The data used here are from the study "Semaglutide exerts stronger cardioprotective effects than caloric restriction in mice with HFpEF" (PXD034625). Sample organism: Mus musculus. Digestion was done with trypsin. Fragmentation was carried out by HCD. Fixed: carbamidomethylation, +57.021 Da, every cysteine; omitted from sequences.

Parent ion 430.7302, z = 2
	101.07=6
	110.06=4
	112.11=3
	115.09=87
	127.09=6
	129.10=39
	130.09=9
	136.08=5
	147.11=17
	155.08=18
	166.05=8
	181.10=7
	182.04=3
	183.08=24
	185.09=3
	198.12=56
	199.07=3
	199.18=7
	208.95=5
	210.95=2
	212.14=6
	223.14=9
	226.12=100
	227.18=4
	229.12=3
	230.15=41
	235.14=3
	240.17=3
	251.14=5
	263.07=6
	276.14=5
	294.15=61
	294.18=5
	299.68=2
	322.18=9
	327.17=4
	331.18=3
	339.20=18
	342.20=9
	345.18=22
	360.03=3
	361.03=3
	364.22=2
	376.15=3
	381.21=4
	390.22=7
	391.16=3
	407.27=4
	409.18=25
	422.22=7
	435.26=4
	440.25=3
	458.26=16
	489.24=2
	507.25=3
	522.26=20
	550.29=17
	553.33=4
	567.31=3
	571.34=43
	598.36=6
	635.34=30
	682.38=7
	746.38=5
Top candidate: QPLLDM(+15.99)K, 60%; QPLLM(+15.99)DK, 15%
Two adjacent residues could be the other way round.
Annotated peaks for the leading candidate: 101.07 a(1) | 129.10 y(1)-H2O | 130.09 y(1)-NH3 | 147.11 y(1) | 198.12 a(2) | 199.18 int(LL-CO) | 226.12 b(2) | 227.18 int(LL) | 229.12 int(LD) | 230.15 y(2)-CH4SO | 263.07 int(DM(+15.99)) | 276.14 y(2)-H2O | 294.15 y(2) | 322.18 b(3)-NH3 | 339.20 b(3) | 342.20 int(LLD) | 345.18 y(3)-CH4SO | 376.15 int(LDM(+15.99)) | 391.16 y(3)-H2O | 409.18 y(3) | 422.22 prec-NH3++ | 435.26 b(4)-NH3 | 458.26 y(4)-CH4SO | 489.24 int(LLDM(+15.99)) | 522.26 y(4) | 550.29 b(5)-NH3 | 567.31 b(5) | 571.34 y(5)-CH4SO | 635.34 y(5)